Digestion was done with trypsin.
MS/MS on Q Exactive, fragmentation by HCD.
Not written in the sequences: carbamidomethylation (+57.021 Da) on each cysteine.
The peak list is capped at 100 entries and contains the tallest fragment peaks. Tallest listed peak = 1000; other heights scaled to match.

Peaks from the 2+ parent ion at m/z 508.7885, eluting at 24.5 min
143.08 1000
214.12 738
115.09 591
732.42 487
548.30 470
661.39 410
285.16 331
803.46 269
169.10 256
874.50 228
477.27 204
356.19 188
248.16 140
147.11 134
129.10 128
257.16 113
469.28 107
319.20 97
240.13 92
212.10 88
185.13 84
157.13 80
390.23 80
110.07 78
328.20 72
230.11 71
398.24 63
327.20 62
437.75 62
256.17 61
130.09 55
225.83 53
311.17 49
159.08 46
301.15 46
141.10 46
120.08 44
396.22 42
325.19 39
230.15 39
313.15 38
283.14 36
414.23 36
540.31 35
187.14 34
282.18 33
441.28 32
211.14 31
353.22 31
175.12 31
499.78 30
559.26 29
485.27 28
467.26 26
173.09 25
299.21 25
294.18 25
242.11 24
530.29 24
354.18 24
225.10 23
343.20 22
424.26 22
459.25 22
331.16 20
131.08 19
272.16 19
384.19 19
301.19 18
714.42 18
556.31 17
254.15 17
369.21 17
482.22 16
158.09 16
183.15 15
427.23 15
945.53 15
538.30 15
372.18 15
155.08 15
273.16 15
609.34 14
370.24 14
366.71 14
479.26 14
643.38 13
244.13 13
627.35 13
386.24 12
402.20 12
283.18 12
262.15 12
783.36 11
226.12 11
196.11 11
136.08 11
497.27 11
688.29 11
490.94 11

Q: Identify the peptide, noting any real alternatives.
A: {"AAAAALASAATK": "99%"}

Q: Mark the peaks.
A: 115.09 = a2, 129.10 = y1-H2O, 130.09 = y1-NH3, 131.08 = AS-CO internal, 143.08 = b2, 147.11 = y1, 155.08 = AT-H2O internal, 157.13 = AL-CO internal, 159.08 = AS internal, 173.09 = AT internal, 185.13 = AL internal, 196.11 = b3-H2O, 212.10 = ASA-H2O internal, 214.12 = b3, 226.12 = AAT-H2O internal, 230.11 = ASA internal, 230.15 = y2-H2O, 244.13 = AAT internal, 248.16 = y2, 254.15 = LAS-H2O internal, 256.17 = AAL internal, 257.16 = a4, 272.16 = LAS internal, 285.16 = b4, 301.15 = ASAA internal, 301.19 = y3-H2O, 319.20 = y3, 327.20 = AAAL internal, 328.20 = a5, 343.20 = ALAS internal, 356.19 = b5, 366.71 = y8^2+, 390.23 = y4, 437.75 = y10^2+, 441.28 = a6, 459.25 = y5-H2O, 469.28 = b6, 477.27 = y5, 499.78 = precursor-H2O^2+, 530.29 = y6-H2O, 540.31 = b7, 548.30 = y6, 609.34 = b8-H2O, 627.35 = b8, 643.38 = y7-H2O, 661.39 = y7, 714.42 = y8-H2O, 732.42 = y8, 803.46 = y9, 874.50 = y10, 945.53 = y11

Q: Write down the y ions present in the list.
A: y1, y2, y3, y4, y5, y6, y7, y8, y9, y10 and y11.

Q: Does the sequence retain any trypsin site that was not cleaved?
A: Missed sites: 0.